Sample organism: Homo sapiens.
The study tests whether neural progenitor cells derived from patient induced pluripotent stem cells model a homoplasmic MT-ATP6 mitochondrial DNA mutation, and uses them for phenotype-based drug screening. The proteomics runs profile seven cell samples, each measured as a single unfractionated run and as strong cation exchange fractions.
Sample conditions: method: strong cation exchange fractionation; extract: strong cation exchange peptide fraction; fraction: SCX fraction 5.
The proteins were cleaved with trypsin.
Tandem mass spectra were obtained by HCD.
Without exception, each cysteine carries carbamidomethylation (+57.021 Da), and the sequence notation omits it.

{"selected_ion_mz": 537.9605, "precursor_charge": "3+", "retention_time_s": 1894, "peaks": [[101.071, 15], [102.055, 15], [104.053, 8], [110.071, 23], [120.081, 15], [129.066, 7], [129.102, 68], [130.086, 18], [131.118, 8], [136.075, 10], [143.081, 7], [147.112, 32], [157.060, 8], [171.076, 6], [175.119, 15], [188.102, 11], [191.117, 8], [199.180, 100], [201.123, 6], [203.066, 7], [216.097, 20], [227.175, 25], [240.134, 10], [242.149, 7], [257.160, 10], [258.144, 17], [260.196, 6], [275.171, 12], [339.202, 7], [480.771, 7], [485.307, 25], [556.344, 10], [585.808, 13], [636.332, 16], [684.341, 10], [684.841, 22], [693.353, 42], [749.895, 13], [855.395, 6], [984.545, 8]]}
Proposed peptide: LLNTGEGNKEAPLQK (high)
Modified residues: none
Chemical formula: C69H118N20O24
Protein's organism: Homo sapiens
Measured neutral mass: 1610.860 Da
Peak identities: 101.071 is Imm-Q; 102.055 is Imm-E; 129.102 is y(1)-H2O; 130.086 is y(1)-NH3; 147.112 is y(1); 188.102 is int(NT-CO); 199.180 is a(2); 216.097 is int(NT); 227.175 is b(2); 242.149 is int(LQ); 257.160 is y(2)-H2O; 258.144 is y(2)-NH3; 275.171 is y(2); 339.202 is int(PLQ); 485.307 is y(4); 556.344 is y(5); 585.808 is y(11) 2+; 636.332 is y(12) 2+; 684.341 is y(13)-H2O 2+; 684.841 is y(13)-NH3 2+; 693.353 is y(13) 2+; 749.895 is y(14) 2+; 984.545 is y(9)